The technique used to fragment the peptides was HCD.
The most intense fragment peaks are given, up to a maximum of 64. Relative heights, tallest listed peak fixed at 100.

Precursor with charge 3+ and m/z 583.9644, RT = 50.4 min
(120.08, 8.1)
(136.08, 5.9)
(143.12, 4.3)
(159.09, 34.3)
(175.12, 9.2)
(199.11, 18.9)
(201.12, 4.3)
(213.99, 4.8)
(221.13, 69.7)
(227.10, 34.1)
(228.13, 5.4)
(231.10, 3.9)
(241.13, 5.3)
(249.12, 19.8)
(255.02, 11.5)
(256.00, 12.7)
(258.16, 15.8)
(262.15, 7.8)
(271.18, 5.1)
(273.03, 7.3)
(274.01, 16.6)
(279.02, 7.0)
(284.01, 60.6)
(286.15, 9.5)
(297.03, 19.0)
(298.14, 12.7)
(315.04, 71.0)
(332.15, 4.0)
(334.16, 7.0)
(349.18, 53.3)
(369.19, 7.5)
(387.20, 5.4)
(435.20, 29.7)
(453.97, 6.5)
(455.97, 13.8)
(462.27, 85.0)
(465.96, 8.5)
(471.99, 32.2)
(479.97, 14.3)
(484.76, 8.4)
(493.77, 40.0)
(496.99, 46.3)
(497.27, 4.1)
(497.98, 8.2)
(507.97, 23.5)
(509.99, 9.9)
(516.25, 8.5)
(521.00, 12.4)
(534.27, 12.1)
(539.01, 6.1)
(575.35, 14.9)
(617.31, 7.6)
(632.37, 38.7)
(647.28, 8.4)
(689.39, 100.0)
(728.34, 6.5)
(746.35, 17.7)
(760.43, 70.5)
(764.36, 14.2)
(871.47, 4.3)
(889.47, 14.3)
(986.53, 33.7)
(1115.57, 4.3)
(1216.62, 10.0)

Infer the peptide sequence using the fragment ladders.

The precursor, m/z 583.9644 with charge state 3+, has neutral mass 1748.871 Da.

y ions read from the C-terminal end; the starting point is water plus a proton (19.018):
y1 175.12: +156.10 = R
y2 262.15: +87.03 = S
y3 349.18: +87.03 = S
y4 462.27: +113.09 = L/I
y5 575.35: +113.08 = L/I
y6 632.37: +57.02 = G
y7 689.39: +57.02 = G
y8 760.43: +71.04 = A
y9 889.47: +129.04 = E
y10 986.53: +97.06 = P
y11 1115.57: +129.04 = E
y12 1216.62: +101.05 = T
Step from the final y ion to the whole peptide (MH+): 533.26 = an open gap

Reading the b ions from the N-terminus, with a proton (1.007) as the start:
b2 249.12: +248.11 = a gap that could be F + T
b3 435.20: +186.08 = W
b4 534.27: +99.07 = V
b6 764.36: +230.09 = a gap that could be E + T, or M + V

Partial sequence: <gap 248.11>WVTEPEAGGLLSSR. Read L as L or I.

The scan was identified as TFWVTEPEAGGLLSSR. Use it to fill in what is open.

- TF: calculated 248.116, observed 248.11
Its calculated mass is 1748.873 Da, and the precursor gives 1748.871.

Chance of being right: 0.99
Fragment annotation: immonium F at 120.08; immonium W at 159.09; y1+ at 175.12; internal-EP-CO at 199.11; internal-VT at 201.12; a2+ at 221.13; internal-EP at 227.10; internal-GGL at 228.13; internal-TE at 231.10; b2+ at 249.12; internal-WV-CO at 258.16; y2+ at 262.15; internal-WV at 286.15; internal-PEA at 298.14; y3-NH3+ at 332.15; internal-FW at 334.16; y3+ at 349.18; internal-WVT-H2O at 369.19; internal-WVT at 387.20; b3+ at 435.20; y4+ at 462.27; y10-H2O++ at 484.76; y10++ at 493.77; b4+ at 534.27; y5+ at 575.35; b5-H2O+ at 617.31; y6+ at 632.37; y7+ at 689.39; b6-H2O+ at 746.35; y8+ at 760.43; b6+ at 764.36; y9-H2O+ at 871.47; y9+ at 889.47; y10+ at 986.53; y11+ at 1115.57; y12+ at 1216.62